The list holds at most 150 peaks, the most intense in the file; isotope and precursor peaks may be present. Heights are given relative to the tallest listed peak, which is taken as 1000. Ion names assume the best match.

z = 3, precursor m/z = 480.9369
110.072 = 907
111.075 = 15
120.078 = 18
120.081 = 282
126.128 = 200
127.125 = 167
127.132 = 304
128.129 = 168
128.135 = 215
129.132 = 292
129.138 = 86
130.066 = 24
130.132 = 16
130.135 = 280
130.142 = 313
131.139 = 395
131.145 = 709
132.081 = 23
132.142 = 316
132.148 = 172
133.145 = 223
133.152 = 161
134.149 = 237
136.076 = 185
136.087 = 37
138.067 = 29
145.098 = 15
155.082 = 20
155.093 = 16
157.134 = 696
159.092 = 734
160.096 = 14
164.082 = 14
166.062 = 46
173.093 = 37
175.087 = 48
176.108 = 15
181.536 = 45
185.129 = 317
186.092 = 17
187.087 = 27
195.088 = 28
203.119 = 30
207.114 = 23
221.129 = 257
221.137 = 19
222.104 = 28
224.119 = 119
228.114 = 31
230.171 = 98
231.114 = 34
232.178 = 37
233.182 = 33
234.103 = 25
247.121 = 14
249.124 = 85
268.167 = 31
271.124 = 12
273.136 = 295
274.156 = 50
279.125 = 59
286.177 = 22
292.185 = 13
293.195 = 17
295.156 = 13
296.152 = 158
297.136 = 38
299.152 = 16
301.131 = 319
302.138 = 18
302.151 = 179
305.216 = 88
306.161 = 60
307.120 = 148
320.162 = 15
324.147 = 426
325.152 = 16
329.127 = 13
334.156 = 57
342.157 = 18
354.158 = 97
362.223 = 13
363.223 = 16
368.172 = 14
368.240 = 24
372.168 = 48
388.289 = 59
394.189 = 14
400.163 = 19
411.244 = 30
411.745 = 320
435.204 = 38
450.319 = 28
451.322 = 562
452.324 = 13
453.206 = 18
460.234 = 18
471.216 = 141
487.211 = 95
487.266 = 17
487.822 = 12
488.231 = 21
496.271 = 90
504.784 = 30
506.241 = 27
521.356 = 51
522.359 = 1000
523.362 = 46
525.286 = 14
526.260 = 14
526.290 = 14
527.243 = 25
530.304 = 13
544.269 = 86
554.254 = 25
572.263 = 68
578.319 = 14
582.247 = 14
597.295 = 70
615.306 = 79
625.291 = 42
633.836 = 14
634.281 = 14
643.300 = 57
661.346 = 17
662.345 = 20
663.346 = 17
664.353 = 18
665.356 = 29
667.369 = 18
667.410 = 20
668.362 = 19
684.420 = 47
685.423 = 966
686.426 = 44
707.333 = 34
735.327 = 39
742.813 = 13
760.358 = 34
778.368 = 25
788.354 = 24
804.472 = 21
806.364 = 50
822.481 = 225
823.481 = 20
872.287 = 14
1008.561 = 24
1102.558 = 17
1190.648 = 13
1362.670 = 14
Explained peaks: 451.322 = y1, 522.359 = y2, 685.423 = y3, 822.481 = y4, 411.745 = y4(2+), 1008.561 = y5, 504.784 = y5(2+), 578.319 = y6(2+), 185.129 = b2, 286.177 = b3, 667.410 = y3-H2O, 804.472 = y4-H2O, 496.271 = y5-NH3(2+), 268.167 = b3-H2O, 157.134 = a2, 145.098 = AT-CO internal, 155.082 = AT-H2O internal, 173.093 = AT internal, 221.129 = TF-CO internal, 231.114 = TF-H2O internal, 249.124 = TF internal, 273.136 = HY-CO internal, 296.152 = WH-CO internal, 301.131 = HY internal, 302.151 = ATF-H2O internal, 306.161 = FW-CO internal, 320.162 = ATF internal, 324.147 = WH internal, 334.156 = FW internal, 372.168 = HYA internal, 435.204 = TFW internal, 471.216 = FWH internal, 487.211 = WHY internal, 506.241 = ATFW internal, 572.263 = TFWH internal, 634.281 = FWHY internal, 110.072 = imm. H, 120.081 = imm. F, 136.076 = imm. Y, 159.092 = imm. W, 305.216 = tag ion, 126.128 = reporter, 127.125 = reporter, 127.132 = reporter, 128.129 = reporter, 128.135 = reporter, 129.132 = reporter, 129.138 = reporter, 130.132 = reporter, 130.135 = reporter, 130.142 = reporter, 131.139 = reporter, 131.145 = reporter, 132.142 = reporter, 132.148 = reporter, 133.145 = reporter, 133.152 = reporter, 134.149 = reporter, 111.075 = imm. H+i, 160.096 = imm. W+i, 325.152 = WH internal+i, 452.324 = y1+i, 523.362 = y2+i, 686.426 = y3+i, 823.481 = y4+i
Call: LATFWHYAK[TMTpro] [high]
Elemental formula: C65[13C]7H102N14[15N]2O15 | Error: +0.2 ppm | Share of listed intensity explained: 83% | Cleavages seen: 7 of 8 | Protein match: ATP synthase F(0) complex subunit g, mitochondrial (Atp5mg, Q9CPQ8) | Taxon: Mus musculus | Measured neutral mass: 1439.789 Da

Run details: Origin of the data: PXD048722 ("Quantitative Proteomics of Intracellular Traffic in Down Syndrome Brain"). The sample was obtained from Mus musculus. Sample details: strain: Ts65Dn x B6C3F1 offspring; material: cerebral cortex synaptic fraction; extract: Triton-insoluble synaptic fraction. Enzyme: trypsin. Recorded on Orbitrap Fusion.